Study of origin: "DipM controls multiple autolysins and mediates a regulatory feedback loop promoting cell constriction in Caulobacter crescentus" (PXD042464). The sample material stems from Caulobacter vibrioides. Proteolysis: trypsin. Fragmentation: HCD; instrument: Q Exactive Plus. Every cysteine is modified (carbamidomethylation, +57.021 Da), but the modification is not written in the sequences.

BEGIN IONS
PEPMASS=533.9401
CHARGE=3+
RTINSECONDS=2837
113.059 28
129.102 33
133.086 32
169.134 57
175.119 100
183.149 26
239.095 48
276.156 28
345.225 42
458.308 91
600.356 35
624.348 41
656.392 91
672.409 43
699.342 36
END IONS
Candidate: IPGEEVDGMDVIAVR
Reliability: 0.90
Modifications: none; Elemental formula: C68H114N18O24S; Theoretical neutral mass: 1598.7974 Da; Mass error: +0.7 ppm; Share of listed intensity explained: 41%; Cleavages seen: 4 of 14; Protein match: Pyruvate dehydrogenase E1 component subunit alpha (pdhA, A0A0H3C8U6); Organism: Caulobacter vibrioides; Observed mass: 1598.798 Da
Annotation: y1 at 175.119, y3 at 345.225, y4 at 458.308, y6 at 672.409, a2 at 183.149